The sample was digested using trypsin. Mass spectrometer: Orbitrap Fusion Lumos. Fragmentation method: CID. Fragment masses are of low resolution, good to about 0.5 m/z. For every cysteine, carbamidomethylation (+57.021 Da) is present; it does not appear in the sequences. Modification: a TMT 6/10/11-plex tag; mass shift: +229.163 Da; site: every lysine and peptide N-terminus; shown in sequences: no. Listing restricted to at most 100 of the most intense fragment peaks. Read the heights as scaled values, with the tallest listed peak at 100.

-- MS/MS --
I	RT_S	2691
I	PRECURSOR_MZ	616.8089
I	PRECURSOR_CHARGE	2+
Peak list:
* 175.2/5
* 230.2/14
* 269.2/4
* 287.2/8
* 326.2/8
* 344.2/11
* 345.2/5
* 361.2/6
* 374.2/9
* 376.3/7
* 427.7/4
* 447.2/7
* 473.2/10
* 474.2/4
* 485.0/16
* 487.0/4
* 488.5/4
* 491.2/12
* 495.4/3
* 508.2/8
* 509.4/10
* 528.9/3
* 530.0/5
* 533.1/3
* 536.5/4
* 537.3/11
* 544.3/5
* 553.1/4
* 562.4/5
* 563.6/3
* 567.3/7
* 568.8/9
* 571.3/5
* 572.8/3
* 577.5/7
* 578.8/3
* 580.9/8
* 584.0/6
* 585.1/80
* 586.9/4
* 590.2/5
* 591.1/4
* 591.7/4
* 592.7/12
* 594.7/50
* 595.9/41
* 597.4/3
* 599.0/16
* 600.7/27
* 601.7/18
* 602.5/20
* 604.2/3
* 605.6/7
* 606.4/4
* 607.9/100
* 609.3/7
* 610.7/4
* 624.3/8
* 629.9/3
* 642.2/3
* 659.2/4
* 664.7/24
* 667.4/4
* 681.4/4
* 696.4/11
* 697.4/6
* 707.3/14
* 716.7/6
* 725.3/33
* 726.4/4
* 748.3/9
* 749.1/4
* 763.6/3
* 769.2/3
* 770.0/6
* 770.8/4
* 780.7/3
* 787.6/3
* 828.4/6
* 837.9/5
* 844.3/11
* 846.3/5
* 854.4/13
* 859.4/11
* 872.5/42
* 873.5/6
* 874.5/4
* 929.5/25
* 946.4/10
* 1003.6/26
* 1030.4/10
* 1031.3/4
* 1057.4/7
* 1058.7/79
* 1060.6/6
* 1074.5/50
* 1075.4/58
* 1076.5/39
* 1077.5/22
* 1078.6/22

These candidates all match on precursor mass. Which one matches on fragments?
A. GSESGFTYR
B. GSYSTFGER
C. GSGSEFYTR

Answer: B

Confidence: 99%
Peak annotations:
mz,ion
607.9,prec-18^2
1058.7,b8
872.5,b6
725.3,b5
929.5,b7
707.3,b5-18
854.4,b6-18
491.2,y4-17
344.2,y3-17
537.3,b3
696.4,y6
859.4,y7
946.4,y8
509.4,a3
374.2,b2
287.2,b1
624.3,b4
508.2,y4
609.3,y5
873.5,b6 iso1
361.2,y3
175.2,y1
726.4,b5 iso1